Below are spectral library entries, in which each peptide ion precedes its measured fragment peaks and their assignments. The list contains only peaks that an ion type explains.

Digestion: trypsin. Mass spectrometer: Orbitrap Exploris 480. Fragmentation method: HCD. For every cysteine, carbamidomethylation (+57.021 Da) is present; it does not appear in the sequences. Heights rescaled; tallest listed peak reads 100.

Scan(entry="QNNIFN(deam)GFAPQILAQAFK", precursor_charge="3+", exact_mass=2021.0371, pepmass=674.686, peaks=[(120.080,100,"immonium F"),(226.118,56,"PQ internal"),(508.299,52,"y9++"),(1015.591,51,"y9"),(790.481,49,"y7"),(677.397,42,"y6"),(564.313,29,"y5"),(918.539,20,"y8"),(789.351,20,"b7"),(339.202,19,"y6++"),(499.786,15,"y9-NH3++"),(470.235,14,"b4"),(294.181,14,"y2"),(340.124,14,"b3-NH3"),(357.151,13,"b3"),(453.208,13,"b4-NH3"),(147.112,12,"y1"),(901.512,11,"y8-NH3"),(198.123,11,"PQ-CO internal"),(365.218,11,"y3"),(772.327,11,"b7-NH3"),(493.276,10,"y4"),(1007.456,9,"b9"),(936.419,9,"b8"),(617.304,8,"b5"),(452.286,7,"PQIL internal"),(243.109,7,"b2"),(129.102,7,"y1-H2O"),(771.341,7,"b7-H2O"),(452.225,6,"b4-H2O"),(600.277,6,"b5-NH3"),(651.380,6,"PQILAQ internal"),(320.124,6,"FN(deam)G internal"),(990.435,6,"b9-NH3"),(200.103,5,"AQ internal"),(313.187,5,"LAQ internal"),(919.400,5,"b8-NH3"),(391.160,5,"N(deam)GFA internal"),(271.140,5,"AQA internal"),(342.176,5,"NNI internal"),(130.086,5,"y1-NH3"),(523.323,5,"PQILA internal"),(714.320,5,"b6-H2O"),(384.223,4,"LAQA internal"),(918.412,4,"b8-H2O"),(989.445,4,"b9-H2O"),(476.248,4,"y4-NH3"),(226.082,4,"b2-NH3"),(297.155,4,"APQ internal"),(1086.628,3,"y10"),(442.240,3,"a4"),(339.141,3,"b3-H2O"),(229.093,3,"NN internal"),(599.294,3,"b5-H2O")])
P(correct): 95%

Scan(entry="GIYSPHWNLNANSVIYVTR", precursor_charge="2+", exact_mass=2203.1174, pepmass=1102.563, peaks=[(1363.728,100,"y12"),(892.464,98,"y15++"),(1549.810,88,"y13"),(1136.603,52,"y10"),(235.119,44,"PH internal"),(1094.054,42,"precursor-NH3++"),(843.935,37,"y14++"),(136.075,37,"immonium Y"),(1249.680,36,"y11"),(655.318,35,"b6"),(841.395,35,"b7"),(1783.925,33,"y15"),(1686.872,28,"y14"),(1018.008,26,"y17++ 13C"),(935.977,25,"y16++"),(651.384,23,"y5"),(538.301,23,"y4"),(1022.562,21,"y9"),(813.405,21,"a7"),(1017.508,18,"y17++"),(627.322,17,"a6"),(1093.561,17,"precursor-H2O++"),(175.118,16,"y1"),(276.166,16,"y2"),(883.954,16,"y15-NH3++"),(955.441,15,"b8"),(334.175,15,"b3"),(951.526,14,"y8"),(375.234,12,"y3"),(1068.528,12,"b9"),(110.071,11,"immonium H"),(207.123,11,"PH-CO internal"),(421.206,9,"b4"),(1182.563,9,"b10"),(883.457,9,"y15-H2O++"),(823.391,9,"b7-H2O"),(835.429,8,"y14-NH3++"),(1553.755,8,"b14"),(648.321,7,"PHWNL internal"),(535.241,7,"PHWN internal"),(322.151,7,"SPH internal"),(171.112,6,"b2"),(1346.715,6,"y12-NH3"),(837.485,6,"y7"),(1009.003,6,"y17-NH3++"),(1766.902,6,"y15-NH3"),(485.212,5,"YSPH internal")])
P(correct): 99%

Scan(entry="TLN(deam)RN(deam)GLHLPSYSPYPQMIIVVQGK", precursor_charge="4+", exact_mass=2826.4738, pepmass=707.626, peaks=[(858.421,100,"b15++"),(226.118,94,"PQ internal"),(719.359,88,"b13-H2O++"),(643.412,77,"y6"),(1021.541,73,"b9"),(728.364,71,"b13++"),(887.536,52,"y8"),(530.329,47,"y5"),(556.827,43,"y10++"),(756.496,42,"y7"),(431.260,39,"y4"),(971.477,33,"b17++ 13C"),(332.192,26,"y3"),(1112.648,25,"y10"),(454.731,24,"b8++"),(970.975,24,"b17++"),(357.158,22,"PQM internal"),(908.459,19,"b8"),(511.273,19,"b9++"),(204.134,18,"y2"),(776.889,17,"b14++"),(601.294,16,"b5"),(315.166,15,"y3-NH3"),(548.315,14,"y10-NH3++"),(136.075,14,"immonium Y"),(603.313,14,"b11++"),(684.849,13,"b12++"),(198.123,13,"PQ-CO internal"),(1015.590,12,"y9"),(314.182,12,"y3-H2O"),(470.242,11,"PQMI internal"),(993.546,11,"a9"),(695.306,11,"PSYSPY internal"),(435.186,10,"PSYS internal"),(675.844,10,"b12-H2O++"),(348.155,9,"PSY internal"),(457.284,9,"MIIV internal"),(227.175,9,"II internal"),(768.386,9,"b14-H2O++ 13C"),(185.092,9,"PS internal"),(767.886,8,"b14-H2O++"),(129.102,8,"y1-H2O"),(771.401,8,"b7"),(998.565,8,"y9-NH3"),(1455.718,8,"b13"),(1036.494,8,"b18++"),(532.239,8,"PSYSP internal"),(594.313,7,"b11-H2O++"),(187.144,7,"a2"),(1437.719,7,"b13-H2O"),(326.243,7,"IIV internal")])
P(correct): 95%

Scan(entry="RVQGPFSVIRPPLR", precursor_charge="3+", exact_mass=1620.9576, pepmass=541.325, peaks=[(175.119,100,"y1"),(535.650,92,"precursor-NH3+++"),(120.081,58,"b2-NH3++"),(482.308,52,"y4"),(734.467,34,"y6-NH3"),(441.256,32,"b4"),(724.431,31,"b13++"),(570.834,31,"b10++"),(733.435,31,"y13++"),(685.375,20,"b6"),(871.474,19,"b8"),(683.901,19,"y12++"),(772.408,18,"b7"),(920.562,16,"y8-NH3"),(112.087,14,"immonium R-NH3"),(621.382,14,"y5-NH3"),(619.870,13,"y11++"),(157.108,13,"y1-H2O"),(754.405,11,"b7-H2O"),(465.281,10,"y4-NH3"),(535.321,10,"precursor-H2O+++"),(377.702,9,"b7-H2O++"),(843.481,9,"a8"),(155.081,8,"GP internal"),(984.557,8,"b9"),(158.092,7,"y1-NH3"),(288.202,7,"y2")])
P(correct): 99%

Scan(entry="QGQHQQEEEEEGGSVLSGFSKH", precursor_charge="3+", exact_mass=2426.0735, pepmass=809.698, peaks=[(775.409,100,"y7"),(662.325,87,"y6"),(156.077,84,"y1"),(1075.551,75,"y11"),(804.025,64,"precursor-NH3+++"),(768.303,45,"b14-H2O++"),(948.379,41,"b8-NH3"),(1077.424,39,"b9-NH3"),(575.293,37,"y5"),(547.728,33,"b9++"),(612.249,33,"b10++"),(819.338,33,"b7-NH3"),(216.134,31,"SK internal"),(874.477,31,"y8"),(259.092,30,"EE internal"),(1206.462,28,"b10-NH3"),(1018.529,28,"y10"),(241.082,26,"EE-H2O internal"),(1204.594,25,"y12"),(690.296,24,"b6-NH3"),(961.505,21,"y9"),(603.244,19,"b10-H2O++"),(667.766,19,"b11-H2O++"),(676.772,18,"b11++"),(371.203,18,"y3"),(110.071,17,"immonium H"),(538.278,17,"y11++"),(1094.449,17,"b9"),(483.207,17,"b8++"),(538.723,17,"b9-H2O++"),(1335.503,16,"b11-NH3"),(803.697,16,"precursor-H2O+++"),(474.696,15,"b8-NH3++"),(1223.491,14,"b10"),(965.406,14,"b8"),(474.200,14,"b8-H2O++"),(1333.638,14,"y13"),(562.235,13,"b5-NH3"),(836.365,13,"b7"),(818.341,13,"b15-H2O++ 13C"),(725.284,12,"b13-NH3++"),(370.124,12,"EEE-H2O internal"),(724.788,12,"b13-H2O++"),(777.310,12,"b14++"),(388.135,11,"EEE internal"),(733.792,11,"b13++"),(707.323,10,"b6"),(284.171,10,"y2"),(579.263,9,"b5"),(409.680,9,"b7-H2O++"),(817.838,9,"b15-H2O++"),(388.208,9,"y7++"),(947.397,9,"b8-H2O"),(696.274,9,"b12-H2O++"),(602.801,9,"y12++"),(418.685,9,"b7++"),(410.174,8,"b7-NH3++")])
P(correct): 99%